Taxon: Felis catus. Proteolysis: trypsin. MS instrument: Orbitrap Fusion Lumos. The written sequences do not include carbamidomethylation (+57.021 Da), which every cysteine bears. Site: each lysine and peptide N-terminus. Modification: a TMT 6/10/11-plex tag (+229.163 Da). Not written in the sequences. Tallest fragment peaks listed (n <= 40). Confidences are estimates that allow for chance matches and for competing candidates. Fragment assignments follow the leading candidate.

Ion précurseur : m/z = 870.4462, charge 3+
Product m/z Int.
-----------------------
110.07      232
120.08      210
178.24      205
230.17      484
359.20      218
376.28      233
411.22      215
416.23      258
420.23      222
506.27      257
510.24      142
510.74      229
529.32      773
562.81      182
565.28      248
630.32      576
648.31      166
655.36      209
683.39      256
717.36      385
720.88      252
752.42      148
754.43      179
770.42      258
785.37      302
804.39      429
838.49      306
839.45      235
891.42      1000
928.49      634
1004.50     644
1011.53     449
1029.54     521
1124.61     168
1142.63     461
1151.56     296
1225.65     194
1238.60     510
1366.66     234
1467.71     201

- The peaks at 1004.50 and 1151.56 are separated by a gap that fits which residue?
  The gap is 147.06, which matches phenylalanine (F), residue mass 147.07.

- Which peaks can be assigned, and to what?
  359.20 → y3
630.32 → y6
717.36 → y7
804.39 → y8
891.42 → y9
1004.50 → y10
1151.56 → y11
1238.60 → y12
1366.66 → y13
1467.71 → y14
416.23 → b2
529.32 → b3
683.39 → b5
770.42 → b6
928.49 → b8
1029.54 → b9
1142.63 → b10
752.42 → b6-H2O
839.45 → b7-H2O
1011.53 → b9-H2O
1124.61 → b10-H2O
1225.65 → b11-H2O
120.08 → imm. F
230.17 → tag ion

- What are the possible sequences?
    ADLPGSSATLTQSFISSSPSSPSR (prob. 99%)